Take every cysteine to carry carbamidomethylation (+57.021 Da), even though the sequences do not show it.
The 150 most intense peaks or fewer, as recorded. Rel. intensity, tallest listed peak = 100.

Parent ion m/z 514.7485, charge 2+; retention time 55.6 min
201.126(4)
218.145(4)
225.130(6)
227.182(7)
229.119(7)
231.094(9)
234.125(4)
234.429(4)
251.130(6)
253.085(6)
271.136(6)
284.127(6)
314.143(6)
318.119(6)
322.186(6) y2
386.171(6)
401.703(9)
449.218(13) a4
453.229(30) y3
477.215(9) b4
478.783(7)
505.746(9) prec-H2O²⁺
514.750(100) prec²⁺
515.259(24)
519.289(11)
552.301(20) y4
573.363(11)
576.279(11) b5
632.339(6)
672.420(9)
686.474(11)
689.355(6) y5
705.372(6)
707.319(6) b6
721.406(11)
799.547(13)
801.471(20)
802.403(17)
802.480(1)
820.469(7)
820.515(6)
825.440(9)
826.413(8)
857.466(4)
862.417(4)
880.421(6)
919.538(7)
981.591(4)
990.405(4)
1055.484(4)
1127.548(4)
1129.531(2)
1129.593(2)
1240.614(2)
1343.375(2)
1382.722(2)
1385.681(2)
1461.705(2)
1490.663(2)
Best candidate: (-17.03)-QLDHVMFR (highly likely)
Elemental formula: C46H69N13O12S | Monoisotopic mass: 1027.4909 Da | Backbone bonds with an ion: 4 of 7 | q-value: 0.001 | From protein: Phosphoacetylglucosamine mutase (pgm3, A0A060VPT7) | Position in protein: 35-42 | Organism: Oncorhynchus mykiss | Order taken from the database: Q1-D3, F7-R8

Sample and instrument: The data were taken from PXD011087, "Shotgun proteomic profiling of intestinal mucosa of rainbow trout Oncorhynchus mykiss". Sample from Oncorhynchus mykiss. Proteins were cut into peptides with trypsin. What were the spectra measured on? TripleTOF 5600.